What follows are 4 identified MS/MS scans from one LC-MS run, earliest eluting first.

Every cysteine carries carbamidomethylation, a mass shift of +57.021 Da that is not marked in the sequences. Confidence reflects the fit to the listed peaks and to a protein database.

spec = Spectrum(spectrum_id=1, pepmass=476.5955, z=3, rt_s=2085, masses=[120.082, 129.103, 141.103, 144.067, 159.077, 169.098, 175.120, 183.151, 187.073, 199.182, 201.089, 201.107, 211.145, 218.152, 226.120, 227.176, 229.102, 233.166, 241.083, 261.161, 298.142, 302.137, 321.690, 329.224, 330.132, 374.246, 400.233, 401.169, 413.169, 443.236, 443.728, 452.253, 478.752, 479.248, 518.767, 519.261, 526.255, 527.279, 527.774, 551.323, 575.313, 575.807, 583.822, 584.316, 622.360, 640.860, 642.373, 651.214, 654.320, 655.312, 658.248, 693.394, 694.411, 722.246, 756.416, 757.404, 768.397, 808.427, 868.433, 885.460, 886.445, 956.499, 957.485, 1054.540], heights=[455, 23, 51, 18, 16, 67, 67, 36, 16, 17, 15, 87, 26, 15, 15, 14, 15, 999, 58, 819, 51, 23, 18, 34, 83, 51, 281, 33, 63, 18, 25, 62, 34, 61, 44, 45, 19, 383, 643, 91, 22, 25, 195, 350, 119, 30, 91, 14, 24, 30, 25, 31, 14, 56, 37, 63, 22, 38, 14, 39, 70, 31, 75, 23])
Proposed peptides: {"FLLPAEN[Deamidated]NKPQR": "99%"}
Calculated monoisotopic mass: 1426.7569 Da; Precursor mass error: +5.5 ppm
Identified fragments:
- 120.08: immonium F
- 141.10: internal PA-CO
- 169.10: internal PA
- 175.12: y1
- 183.15: internal LP-CO
- 199.18: internal LL-CO
- 201.09: internal AE
- 211.15: internal LP
- 226.12: internal PQ
- 227.18: internal LL
- 233.17: a2
- 261.16: b2
- 298.14: internal PAE
- 321.69: y5++
- 374.25: b3
- 400.23: y3
- 413.17: internal PAEN[Deamidated]
- 443.73: y7++
- 479.25: y8++
- 518.77: y9-H2O++
- 519.26: y9-NH3++
- 527.77: y9++
- 575.31: y10-H2O++
- 575.81: y10-NH3++
- 584.32: y10++
- 640.86: y11++
- 642.37: y5
- 655.31: internal PAEN[Deamidated]NK
- 757.40: y6
- 768.40: b7-H2O
- 868.43: y7-H2O
- 886.45: y7
- 957.49: y8
- 1054.54: y9

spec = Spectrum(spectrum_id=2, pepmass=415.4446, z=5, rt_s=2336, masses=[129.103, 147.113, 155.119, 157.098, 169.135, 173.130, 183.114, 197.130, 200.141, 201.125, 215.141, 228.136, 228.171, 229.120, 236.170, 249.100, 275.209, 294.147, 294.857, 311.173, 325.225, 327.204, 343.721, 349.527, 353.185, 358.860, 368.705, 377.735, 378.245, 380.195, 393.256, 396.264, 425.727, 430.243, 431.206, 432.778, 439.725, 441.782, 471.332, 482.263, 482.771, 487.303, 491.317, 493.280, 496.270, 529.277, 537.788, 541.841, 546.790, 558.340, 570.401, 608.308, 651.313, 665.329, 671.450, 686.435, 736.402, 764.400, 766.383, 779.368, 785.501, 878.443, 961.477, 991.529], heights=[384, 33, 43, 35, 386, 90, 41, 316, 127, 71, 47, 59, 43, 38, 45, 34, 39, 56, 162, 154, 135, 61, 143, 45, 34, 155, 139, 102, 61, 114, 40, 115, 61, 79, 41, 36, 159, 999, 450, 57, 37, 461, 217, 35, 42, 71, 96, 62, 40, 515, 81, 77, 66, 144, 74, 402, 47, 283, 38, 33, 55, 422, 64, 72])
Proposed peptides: {"LEHIDGVNLTVPVKAPSRK": "99%"}
Calculated monoisotopic mass: 2072.1742 Da; Precursor mass error: +6.0 ppm
Identified fragments:
- 129.10: y1-H2O
- 147.11: y1
- 157.10: internal GV
- 169.14: internal VP-CO
- 173.13: internal TV-CO
- 183.11: internal TV-H2O
- 197.13: internal VP
- 200.14: internal KA
- 201.13: internal TV
- 215.14: a2
- 228.14: internal NL
- 228.17: internal VK
- 229.12: internal ID
- 294.86: y8+++
- 325.23: internal PVK
- 327.20: internal VNL
- 343.72: y6++
- 380.20: b3
- 393.26: y7++
- 396.26: internal PVKA
- 432.78: y8-H2O++
- 439.73: b8++
- 441.78: y8++
- 487.30: y4
- 491.32: y9++
- 493.28: b4
- 496.27: b9++
- 537.79: b10-H2O++
- 541.84: y10++
- 546.79: b10++
- 558.34: y5
- 608.31: b5
- 665.33: b6
- 686.44: y6
- 736.40: a7
- 764.40: b7
- 785.50: y7
- 878.44: b8
- 991.53: b9

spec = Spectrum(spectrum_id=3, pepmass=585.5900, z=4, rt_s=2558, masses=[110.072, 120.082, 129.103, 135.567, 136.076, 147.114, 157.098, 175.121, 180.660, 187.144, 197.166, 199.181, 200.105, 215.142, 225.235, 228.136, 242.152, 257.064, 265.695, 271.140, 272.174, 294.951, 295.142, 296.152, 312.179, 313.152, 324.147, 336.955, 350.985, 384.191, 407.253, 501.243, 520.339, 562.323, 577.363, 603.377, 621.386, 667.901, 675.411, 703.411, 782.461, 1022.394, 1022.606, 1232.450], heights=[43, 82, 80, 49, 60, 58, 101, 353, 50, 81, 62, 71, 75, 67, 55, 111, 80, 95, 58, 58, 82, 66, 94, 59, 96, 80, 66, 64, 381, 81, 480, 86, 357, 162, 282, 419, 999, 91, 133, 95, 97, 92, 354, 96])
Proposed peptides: {"RLHLTPSQ[Deamidated]AAQLPLHLHLHR": "90%", "RLHLTPSQAAQLPLHLHLHR via the M+1 peak": "5%"}
Calculated monoisotopic mass: 2338.3135 Da; Precursor mass error: +7.4 ppm
Identified fragments, assuming the first:
- 110.07: immonium H
- 175.12: y1
- 187.14: internal LT-CO
- 200.11: internal AQ
- 215.14: internal LT
- 242.15: internal QL
- 271.14: internal AAQ
- 312.18: y2
- 407.25: b3
- 520.34: b4
- 562.32: y4
- 603.38: b5-H2O
- 621.39: b5
- 667.90: y11++
- 675.41: y5
- 703.41: y12++
- 1022.61: y8

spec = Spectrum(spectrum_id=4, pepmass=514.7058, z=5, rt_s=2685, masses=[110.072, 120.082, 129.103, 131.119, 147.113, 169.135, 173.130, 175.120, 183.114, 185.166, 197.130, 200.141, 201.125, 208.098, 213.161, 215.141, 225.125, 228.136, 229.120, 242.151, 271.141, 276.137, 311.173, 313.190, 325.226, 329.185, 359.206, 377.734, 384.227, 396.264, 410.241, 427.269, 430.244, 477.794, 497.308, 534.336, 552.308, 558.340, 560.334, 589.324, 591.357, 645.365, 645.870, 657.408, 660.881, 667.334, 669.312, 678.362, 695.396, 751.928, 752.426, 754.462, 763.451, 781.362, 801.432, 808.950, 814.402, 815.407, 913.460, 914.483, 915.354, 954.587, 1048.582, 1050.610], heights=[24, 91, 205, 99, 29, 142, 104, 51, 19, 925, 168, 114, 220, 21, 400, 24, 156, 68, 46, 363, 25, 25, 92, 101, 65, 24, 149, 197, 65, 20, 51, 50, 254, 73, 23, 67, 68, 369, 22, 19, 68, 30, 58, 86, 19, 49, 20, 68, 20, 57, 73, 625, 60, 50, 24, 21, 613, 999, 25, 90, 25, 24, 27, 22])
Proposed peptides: {"IQAALKLEHIDGVNLTVPVKAPSR": "99%"}
Calculated monoisotopic mass: 2568.4752 Da; Precursor mass error: +6.8 ppm
Identified fragments:
- 110.07: immonium H
- 175.12: y1
- 225.13: b2-NH3
- 242.15: b2
- 271.14: internal QAA
- 311.17: internal NLT-H2O
- 313.19: b3
- 325.23: internal PVK
- 329.19: internal NLT
- 359.21: y3
- 377.73: y7++
- 384.23: b4
- 396.26: internal PVKA
- 427.27: y8++
- 430.24: y4
- 477.79: y9++
- 497.31: b5
- 534.34: y10++
- 558.34: y5
- 591.36: y11++
- 645.37: b12++
- 657.41: y6
- 751.93: b14++
- 752.43: b14++ M+1
- 754.46: y7
- 954.59: y9

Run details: Organism of origin: Homo sapiens. The peptides come from proteins digested with trypsin. Fragmented using HCD.